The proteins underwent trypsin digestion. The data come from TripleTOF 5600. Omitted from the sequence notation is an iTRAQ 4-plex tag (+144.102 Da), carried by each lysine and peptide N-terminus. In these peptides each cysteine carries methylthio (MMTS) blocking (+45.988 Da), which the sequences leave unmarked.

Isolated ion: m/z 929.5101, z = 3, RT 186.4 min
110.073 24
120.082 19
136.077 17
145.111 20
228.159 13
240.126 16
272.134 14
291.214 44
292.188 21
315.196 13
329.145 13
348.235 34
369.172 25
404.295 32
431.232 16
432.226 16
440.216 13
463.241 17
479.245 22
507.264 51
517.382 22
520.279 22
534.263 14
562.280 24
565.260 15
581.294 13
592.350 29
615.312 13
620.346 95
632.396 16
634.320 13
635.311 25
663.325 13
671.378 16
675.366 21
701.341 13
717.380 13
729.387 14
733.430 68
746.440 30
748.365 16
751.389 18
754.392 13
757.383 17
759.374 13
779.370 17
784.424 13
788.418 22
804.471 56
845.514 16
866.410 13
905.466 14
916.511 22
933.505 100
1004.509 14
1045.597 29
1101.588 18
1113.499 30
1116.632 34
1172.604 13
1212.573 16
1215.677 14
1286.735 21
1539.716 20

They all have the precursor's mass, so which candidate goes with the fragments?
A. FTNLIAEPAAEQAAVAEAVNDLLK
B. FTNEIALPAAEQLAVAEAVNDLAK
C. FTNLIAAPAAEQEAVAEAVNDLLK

Option A. In terms of matched b and y ions, the counts are 14 for A, 4 for B and 12 for C.

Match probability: 0.99
Peaks accounted for: y1 +K at 291.214, y2 +L at 404.295, y3 +L at 517.382, y4 +D at 632.396, y5 +N at 746.440, y6 +V at 845.514, y8 +EA at 1045.597, y9 +A at 1116.632, y10 +V at 1215.677, y11 +A at 1286.735, b3 +FTN at 507.264, b4 +L at 620.346, b5 +I at 733.430, b6 +A at 804.471, b7 +E at 933.505, b9 +PA at 1101.588, a4 at 592.350, int(AEQ) at 329.145, int(AEPA) at 369.172, imm(F) at 120.082